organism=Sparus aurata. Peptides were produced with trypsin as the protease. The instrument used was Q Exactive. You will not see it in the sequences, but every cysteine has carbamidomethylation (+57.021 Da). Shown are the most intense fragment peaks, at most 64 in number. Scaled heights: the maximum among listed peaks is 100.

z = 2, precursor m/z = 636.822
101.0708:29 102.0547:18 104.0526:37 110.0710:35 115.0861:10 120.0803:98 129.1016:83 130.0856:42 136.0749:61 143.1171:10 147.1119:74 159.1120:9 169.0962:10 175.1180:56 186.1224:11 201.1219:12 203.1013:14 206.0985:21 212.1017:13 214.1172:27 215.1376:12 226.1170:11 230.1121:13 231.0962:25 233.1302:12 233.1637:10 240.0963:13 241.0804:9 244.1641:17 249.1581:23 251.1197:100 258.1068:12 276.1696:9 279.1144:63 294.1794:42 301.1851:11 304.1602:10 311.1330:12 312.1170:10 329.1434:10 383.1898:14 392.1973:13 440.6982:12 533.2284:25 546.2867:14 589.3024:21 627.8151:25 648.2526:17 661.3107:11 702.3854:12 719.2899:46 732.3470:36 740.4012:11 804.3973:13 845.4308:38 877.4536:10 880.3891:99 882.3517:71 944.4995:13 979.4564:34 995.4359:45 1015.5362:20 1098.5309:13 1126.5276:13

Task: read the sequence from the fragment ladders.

The precursor is at m/z 636.822, its charge is 2+, and its neutral mass is 1271.629 Da.

In the y series, reading runs from the C-terminus and begins at water plus a proton (19.018):
y1 175.1180: +156.1002 = R
y2 304.1602: +129.0422 = E
y4 546.2867: +242.1265 = a gap that fits E + L/I, or K + N (order open)
y5 661.3107: +115.0240 = D
y6 732.3470: +71.0363 = A
y7 845.4308: +113.0838 = L/I
y8 944.4995: +99.0687 = V
y9 1015.5362: +71.0367 = A
Subtract the last y ion from the whole peptide (MH+): 257.10 = a gap that fits A + W, or C(+57.02) + P, or E + Q (order open)

Series: b; read from: N-terminus; start: a proton (1.007):
b2 258.1068: +257.0995 = a gap that fits A + W, or C(+57.02) + P, or E + Q (order open)
b3 329.1434: +71.0366 = A
b(n) 1098.5309: +769.3875 = an unassigned stretch
Last b ion to whole peptide (MH+, less water): 156.10 = R

These singly charged ions give only part of the sequence: <gap 257.0995>AVLAD<gap 242.1265>ER. Leu and Ile weigh the same, so both are written L.

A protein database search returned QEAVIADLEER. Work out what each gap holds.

- QE: calculated 257.101, observed 257.0995
- LE: calculated 242.127, observed 242.1265
Its calculated mass is 1271.636 Da, and the precursor gives 1271.629.

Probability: 0.99
Peaks accounted for:
ion	m/z
y1	175.12
y2	304.16
y4	546.29
y5	661.31
y6	732.35
y7	845.43
y8	944.50
y9	1015.54
b2	258.11
b3	329.14
b10	1098.53
b2-H2O	240.10
b2-NH3	241.08
b3-H2O	311.13
b3-NH3	312.12
a1	101.07
a2	230.11
precursor-H2O 2+	627.82
imm(E)	102.05